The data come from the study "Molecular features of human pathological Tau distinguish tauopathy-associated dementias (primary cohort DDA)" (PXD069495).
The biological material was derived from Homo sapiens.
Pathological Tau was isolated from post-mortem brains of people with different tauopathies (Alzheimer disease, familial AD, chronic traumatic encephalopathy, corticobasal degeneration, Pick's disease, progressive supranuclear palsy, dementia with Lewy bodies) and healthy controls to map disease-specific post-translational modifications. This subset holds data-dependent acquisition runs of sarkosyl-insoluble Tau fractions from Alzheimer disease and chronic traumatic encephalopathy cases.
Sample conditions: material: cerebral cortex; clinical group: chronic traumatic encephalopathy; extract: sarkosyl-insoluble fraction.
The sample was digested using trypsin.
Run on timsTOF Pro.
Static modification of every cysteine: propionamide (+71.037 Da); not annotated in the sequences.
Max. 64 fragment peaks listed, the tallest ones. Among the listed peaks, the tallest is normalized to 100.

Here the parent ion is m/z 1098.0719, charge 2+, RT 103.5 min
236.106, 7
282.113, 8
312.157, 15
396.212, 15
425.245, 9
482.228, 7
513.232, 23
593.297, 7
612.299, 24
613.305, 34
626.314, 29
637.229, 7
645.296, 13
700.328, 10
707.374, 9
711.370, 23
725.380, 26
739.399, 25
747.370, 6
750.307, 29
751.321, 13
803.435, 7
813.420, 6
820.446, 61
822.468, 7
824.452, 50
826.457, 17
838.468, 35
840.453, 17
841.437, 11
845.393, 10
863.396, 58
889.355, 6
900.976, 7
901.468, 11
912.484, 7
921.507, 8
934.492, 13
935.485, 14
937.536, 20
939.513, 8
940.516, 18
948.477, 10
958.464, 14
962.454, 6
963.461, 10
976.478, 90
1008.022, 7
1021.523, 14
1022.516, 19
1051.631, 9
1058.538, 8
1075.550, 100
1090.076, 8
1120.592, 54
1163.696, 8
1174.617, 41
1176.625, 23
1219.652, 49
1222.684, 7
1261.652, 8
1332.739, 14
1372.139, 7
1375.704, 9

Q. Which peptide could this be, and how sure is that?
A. YSPDCIIIVVSNPVDILTY
Assignment confidence: very high, 99%

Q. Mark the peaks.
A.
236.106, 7 ?
282.113, 8 ?
312.157, 15 int. PVD
396.212, 15 y(3)
425.245, 9 ?
482.228, 7 ?
513.232, 23 ?
593.297, 7 ?
612.299, 24 ?
613.305, 34 int. PDCII
626.314, 29 ?
637.229, 7 b(5)
645.296, 13 ?
700.328, 10 ?
707.374, 9 ?
711.370, 23 ?
725.380, 26 ?
739.399, 25 ?
747.370, 6 ?
750.307, 29 b(6)
751.321, 13 ?
803.435, 7 ?
813.420, 6 ?
820.446, 61 y(7)
822.468, 7 ?
824.452, 50 ?
826.457, 17 ?
838.468, 35 ?
840.453, 17 ?
841.437, 11 ?
845.393, 10 b(7)-H2O
863.396, 58 b(7)
889.355, 6 ?
900.976, 7 ?
901.468, 11 ?
912.484, 7 ?
921.507, 8 ?
934.492, 13 y(8)
935.485, 14 ?
937.536, 20 ?
939.513, 8 ?
940.516, 18 ?
948.477, 10 ?
958.464, 14 b(8)-H2O
962.454, 6 ?
963.461, 10 ?
976.478, 90 b(8)
1008.022, 7 ?
1021.523, 14 y(9)
1022.516, 19 ?
1051.631, 9 ?
1058.538, 8 ?
1075.550, 100 b(9)
1090.076, 8 ?
1120.592, 54 y(10)
1163.696, 8 ?
1174.617, 41 b(10)
1176.625, 23 ?
1219.652, 49 y(11)
1222.684, 7 ?
1261.652, 8 b(11)
1332.739, 14 y(12)
1372.139, 7 ?
1375.704, 9 b(12)

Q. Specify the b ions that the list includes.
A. b5, b6, b7, b8, b9, b10, b11 and b12.

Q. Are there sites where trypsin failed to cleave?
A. The peptide contains none.

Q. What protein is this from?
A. L-lactate dehydrogenase B chain (LDHB, P07195), residues 128 to 146.

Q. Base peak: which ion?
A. Ion b(9) is the peak at m/z 1075.550: the first 9 residues (YSPDCIIIV), charge 1+.